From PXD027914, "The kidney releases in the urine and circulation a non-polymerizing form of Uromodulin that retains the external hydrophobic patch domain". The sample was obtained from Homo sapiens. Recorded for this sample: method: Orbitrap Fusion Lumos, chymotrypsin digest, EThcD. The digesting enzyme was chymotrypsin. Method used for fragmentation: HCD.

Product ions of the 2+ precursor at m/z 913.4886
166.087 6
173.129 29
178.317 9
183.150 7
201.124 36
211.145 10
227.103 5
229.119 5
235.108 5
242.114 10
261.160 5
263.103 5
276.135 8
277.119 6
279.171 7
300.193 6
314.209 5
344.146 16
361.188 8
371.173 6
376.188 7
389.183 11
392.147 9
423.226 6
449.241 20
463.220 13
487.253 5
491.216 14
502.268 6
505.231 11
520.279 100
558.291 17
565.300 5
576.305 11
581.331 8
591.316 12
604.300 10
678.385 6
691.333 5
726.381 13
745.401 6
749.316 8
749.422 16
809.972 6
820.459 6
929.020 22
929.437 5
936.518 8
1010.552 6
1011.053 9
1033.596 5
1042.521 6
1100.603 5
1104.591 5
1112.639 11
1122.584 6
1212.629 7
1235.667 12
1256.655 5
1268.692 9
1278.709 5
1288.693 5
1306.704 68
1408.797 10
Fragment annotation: 279.171 is y2; 423.226 is y4; 520.279 is y5; 591.316 is y6; 1100.603 is y11; 1268.692 is y13; 487.253 is b5; 558.291 is b6; 726.381 is b8; 936.518 is b10; 1122.584 is b12; 1235.667 is b13; 1306.704 is b14; 261.160 is y2-H2O; 502.268 is y5-H2O; 1288.693 is b14-H2O; 1278.709 is a14; 242.114 is int(PGS); 389.183 is int(PGSF); 565.300 is int(PAPIGE); 581.331 is int(PIGELA)
Interpretation: SKEAAAPAPIGELAPGSFL (0.99)
Theoretical neutral mass: 1824.9622 Da
Backbone bonds with an ion: 9 of 18
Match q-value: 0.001
Species: Homo sapiens
Neutral mass: 1824.963 Da
Termini: one end was not made by the enzyme
Residues the ladder does not order: S1-A5, P7-A8, P9-I10, G11-E12, G16-S17, F18-L19